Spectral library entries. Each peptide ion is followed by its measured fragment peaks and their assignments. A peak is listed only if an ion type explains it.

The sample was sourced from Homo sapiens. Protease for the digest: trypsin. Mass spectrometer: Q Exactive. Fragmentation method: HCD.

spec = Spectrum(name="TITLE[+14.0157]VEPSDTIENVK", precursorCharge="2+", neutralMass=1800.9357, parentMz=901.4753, mzs=[102.055,129.102,147.112,187.144,197.128,199.107,215.138,227.102,229.153,243.133,257.148,298.175,300.120,316.185,340.187,358.197,360.222,401.165,411.259,429.270,457.265,489.266,554.317,572.325,602.350,643.291,703.400,984.499,1002.508,1113.537,1131.552,1230.617,1373.674,1486.758], intensities=[8,14,10,78,12,11,71,20,8,10,15,55,7,39,9,28,13,9,30,11,8,21,17,9,7,9,14,7,100,17,39,40,16,7], ion=["imm E","y1-H2O","y1","a2","b2-H2O","internal EP-CO","b2","internal EP","y2-NH3","internal E[+14.0157]V","internal LE[+14.0157]","b3-H2O","internal PSD","b3","internal TLE[+14.0157]-H2O","internal TLE[+14.0157]","y3","internal PSDT","b4-H2O","b4","internal TLE[+14.0157]V","y4","b5-H2O","b5","y5","internal PSDTIE","y6","y9-H2O","y9","y10-H2O","y10","y11","y12","y13"])
Reliability: very likely